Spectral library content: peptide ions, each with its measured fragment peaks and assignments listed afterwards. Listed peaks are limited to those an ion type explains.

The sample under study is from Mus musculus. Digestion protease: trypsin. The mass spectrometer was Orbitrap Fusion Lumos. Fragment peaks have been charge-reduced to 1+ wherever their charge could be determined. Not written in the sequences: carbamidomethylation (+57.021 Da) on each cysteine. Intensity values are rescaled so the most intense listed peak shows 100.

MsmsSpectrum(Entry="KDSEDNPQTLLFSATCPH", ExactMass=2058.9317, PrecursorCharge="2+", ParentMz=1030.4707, peak_list=[(156.077,32,"y1"),(226.117,10,"b2-H2O"),(235.119,41,"y2-H2O"),(253.130,100,"y2"),(413.160,18,"y3"),(460.198,10,"b4"),(514.209,14,"y4"),(575.232,16,"b5"),(585.237,16,"y5"),(672.266,64,"y6"),(689.276,19,"b6"),(819.348,38,"y7"),(914.386,11,"b8"),(932.429,29,"y8"),(1045.510,16,"y9"),(1110.512,10,"b10-H2O"),(1128.513,34,"b10"),(1146.562,24,"y10"),(1223.568,12,"b11-H2O"),(1241.599,28,"b11"),(1371.668,83,"y12"),(1388.642,12,"b12"),(1647.764,14,"b15")])
Reliability: 99%